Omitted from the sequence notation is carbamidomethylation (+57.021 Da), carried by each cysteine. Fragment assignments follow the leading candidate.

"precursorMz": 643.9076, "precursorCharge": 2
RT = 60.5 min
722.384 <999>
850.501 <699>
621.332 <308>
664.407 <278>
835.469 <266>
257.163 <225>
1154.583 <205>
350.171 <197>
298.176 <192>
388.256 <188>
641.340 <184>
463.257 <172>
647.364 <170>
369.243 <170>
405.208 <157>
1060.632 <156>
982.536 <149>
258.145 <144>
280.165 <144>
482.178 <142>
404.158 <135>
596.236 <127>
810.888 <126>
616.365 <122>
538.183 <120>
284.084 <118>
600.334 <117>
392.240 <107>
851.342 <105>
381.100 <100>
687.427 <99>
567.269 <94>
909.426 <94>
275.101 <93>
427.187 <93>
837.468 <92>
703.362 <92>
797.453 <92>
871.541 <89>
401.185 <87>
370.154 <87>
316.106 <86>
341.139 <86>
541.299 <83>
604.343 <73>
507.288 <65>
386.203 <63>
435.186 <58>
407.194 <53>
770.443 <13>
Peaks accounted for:
388.256 → y3
664.407 → y5
850.501 → y7
1060.632 → y9
257.163 → y2-H2O
258.145 → y2-NH3
647.364 → y5-NH3
280.165 → internal PIS-H2O
298.176 → internal PIS
350.171 → internal SVY
463.257 → internal ISVY
Top candidate: LLPISVYLLQK
Assignment confidence: highly likely
Not ruled out: none close
PTMs: none | Molecular formula: C63H107N13O15 | Calculated mass: 1285.8010 Da | Precursor error: -0.2 ppm | Matched intensity: 32% | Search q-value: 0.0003 | Precursor neutral mass: 1285.801 Da | Order not shown by the fragments: P3-I4, S5-V6, Y7-L8, L9-K11

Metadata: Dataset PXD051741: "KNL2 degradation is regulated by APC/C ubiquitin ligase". The sample was taken from Arabidopsis thaliana. Proteins were cut into peptides with trypsin. The mass spectrometer used for acquisition was maXis.